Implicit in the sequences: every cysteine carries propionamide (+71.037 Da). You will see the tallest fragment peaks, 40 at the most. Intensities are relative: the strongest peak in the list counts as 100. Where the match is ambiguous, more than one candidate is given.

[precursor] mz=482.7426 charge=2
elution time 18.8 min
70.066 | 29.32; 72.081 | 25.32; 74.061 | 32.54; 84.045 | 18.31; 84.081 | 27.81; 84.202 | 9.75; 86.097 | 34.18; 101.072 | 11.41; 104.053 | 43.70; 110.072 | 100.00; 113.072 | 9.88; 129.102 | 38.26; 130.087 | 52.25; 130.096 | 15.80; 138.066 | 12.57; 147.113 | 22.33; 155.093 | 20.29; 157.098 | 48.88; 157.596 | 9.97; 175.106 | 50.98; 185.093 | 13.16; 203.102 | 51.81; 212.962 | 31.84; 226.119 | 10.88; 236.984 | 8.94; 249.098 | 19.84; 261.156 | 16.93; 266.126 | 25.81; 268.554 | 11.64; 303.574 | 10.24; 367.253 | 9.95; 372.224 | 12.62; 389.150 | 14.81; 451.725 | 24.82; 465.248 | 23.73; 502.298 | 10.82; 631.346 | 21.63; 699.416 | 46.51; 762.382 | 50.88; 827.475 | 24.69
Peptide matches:
1) TTQEIMNK [90%]
Formula: C39H69N11O15S
Calculated monoisotopic mass: 963.4695 Da
Error: +1.2 ppm
Bonds covered: 3 of 7
Fragment matches: 147.11 is y1, 261.16 is y2, 762.38 is y6, 203.10 is b2, 129.10 is y1-H2O, 130.09 is y1-NH3, 185.09 is b2-H2O, 74.06 is a1, 175.11 is a2, 84.05 is imm. E-H2O, 84.08 is imm. K-NH3, 86.10 is imm. L/I, 101.07 is imm. Q, 104.05 is imm. M

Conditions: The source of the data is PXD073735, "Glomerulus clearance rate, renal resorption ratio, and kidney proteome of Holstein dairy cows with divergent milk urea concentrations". In terms of species, the sample is from Bos taurus. Sample details: strain: German Holstein; material: kidney cortex and medulla; medium: total mixed ration, 15% crude protein. The peptides result from digestion with trypsin. Recorded on Q Exactive HF.